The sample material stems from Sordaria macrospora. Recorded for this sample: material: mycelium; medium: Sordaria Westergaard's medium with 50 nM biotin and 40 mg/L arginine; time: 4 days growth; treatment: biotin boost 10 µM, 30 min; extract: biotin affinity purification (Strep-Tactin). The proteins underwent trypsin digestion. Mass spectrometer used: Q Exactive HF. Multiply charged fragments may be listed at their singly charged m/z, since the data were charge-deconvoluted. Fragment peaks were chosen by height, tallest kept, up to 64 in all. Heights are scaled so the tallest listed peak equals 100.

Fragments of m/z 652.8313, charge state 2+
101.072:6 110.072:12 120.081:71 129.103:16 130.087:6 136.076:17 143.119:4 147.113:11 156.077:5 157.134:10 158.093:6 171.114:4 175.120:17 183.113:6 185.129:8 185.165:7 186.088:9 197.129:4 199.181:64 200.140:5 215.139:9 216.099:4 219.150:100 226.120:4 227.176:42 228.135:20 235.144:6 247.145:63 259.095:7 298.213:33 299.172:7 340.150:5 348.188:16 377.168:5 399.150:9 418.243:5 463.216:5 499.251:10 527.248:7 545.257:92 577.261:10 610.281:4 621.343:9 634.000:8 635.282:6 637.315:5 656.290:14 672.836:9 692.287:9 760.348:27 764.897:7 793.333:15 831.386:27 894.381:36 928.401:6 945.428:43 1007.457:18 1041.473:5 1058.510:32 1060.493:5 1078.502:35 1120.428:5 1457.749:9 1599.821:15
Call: FVINASQPAS[+27.9949]DK [90%]
Chemical formula: C57H89N15O20
Error: +5.5 ppm
Protein's organism: Sordaria macrospora
Residues whose order the peaks leave open: F1-V2, S6-Q7, P8-A9, S10-D11
Fragment annotation: 101.072 -> immonium Q, 120.081 -> immonium F, 129.103 -> y1-H2O+, 130.087 -> y1-NH3+, 147.113 -> y1+, 158.093 -> internal NA-CO, 186.088 -> internal NA, 200.140 -> internal IN-CO, 216.099 -> internal SQ, 219.150 -> a2+, 226.120 -> internal QP, 228.135 -> internal IN, 247.145 -> b2+, 299.172 -> internal INA, 377.168 -> y3+, 399.150 -> internal PAS[+27.9949]D, 527.248 -> y5-H2O+, 545.257 -> y5+, 656.290 -> y6-NH3+, 760.348 -> y7+, 831.386 -> y8+, 928.401 -> y9-NH3+, 945.428 -> y9+, 1058.510 -> y10+